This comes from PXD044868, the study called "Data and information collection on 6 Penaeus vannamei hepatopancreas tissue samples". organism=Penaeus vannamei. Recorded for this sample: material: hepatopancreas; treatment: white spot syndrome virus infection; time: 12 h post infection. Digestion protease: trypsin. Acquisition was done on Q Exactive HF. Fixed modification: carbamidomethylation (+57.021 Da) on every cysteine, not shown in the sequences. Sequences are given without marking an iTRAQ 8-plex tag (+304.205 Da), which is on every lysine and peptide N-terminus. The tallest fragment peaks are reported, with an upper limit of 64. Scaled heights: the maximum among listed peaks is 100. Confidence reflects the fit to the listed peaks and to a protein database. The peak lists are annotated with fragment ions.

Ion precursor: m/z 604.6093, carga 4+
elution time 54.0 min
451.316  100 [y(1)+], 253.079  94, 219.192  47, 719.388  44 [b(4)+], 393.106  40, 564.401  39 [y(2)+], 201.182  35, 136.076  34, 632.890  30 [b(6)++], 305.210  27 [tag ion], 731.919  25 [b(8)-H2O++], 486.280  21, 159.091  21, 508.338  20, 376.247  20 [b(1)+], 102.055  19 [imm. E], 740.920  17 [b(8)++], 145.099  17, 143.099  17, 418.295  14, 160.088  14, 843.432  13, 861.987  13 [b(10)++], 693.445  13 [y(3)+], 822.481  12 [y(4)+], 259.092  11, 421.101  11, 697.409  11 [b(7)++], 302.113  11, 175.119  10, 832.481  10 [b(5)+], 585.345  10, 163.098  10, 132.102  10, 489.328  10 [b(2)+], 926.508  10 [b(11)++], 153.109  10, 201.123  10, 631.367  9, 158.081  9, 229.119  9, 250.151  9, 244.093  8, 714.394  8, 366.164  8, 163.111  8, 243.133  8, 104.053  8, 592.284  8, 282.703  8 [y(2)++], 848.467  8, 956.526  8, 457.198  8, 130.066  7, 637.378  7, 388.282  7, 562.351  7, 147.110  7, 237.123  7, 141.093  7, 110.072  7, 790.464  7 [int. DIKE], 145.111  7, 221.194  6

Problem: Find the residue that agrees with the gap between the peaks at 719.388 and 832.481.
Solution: The interval measures 113.093 and matches leucine or isoleucine (L/I), residue mass 113.084.

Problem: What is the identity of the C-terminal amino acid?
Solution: Lysine, i.e. K.

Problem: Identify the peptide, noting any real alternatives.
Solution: ALDDIKESIEELK
How sure: near certain

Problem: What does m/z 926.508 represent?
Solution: Ion b(11)++ is the peak at m/z 926.508: the first 11 residues (ALDDIKESIEE), charge 2+.

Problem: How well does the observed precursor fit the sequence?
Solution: Calculation gives m/z 604.6082, hence an error of +1.8 ppm.

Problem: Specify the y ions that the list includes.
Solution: y1, y2, y3 and y4.

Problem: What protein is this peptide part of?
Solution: Probable oligoribonuclease (C7M84_020410, A0A3R7SHS1), residues 196 to 208.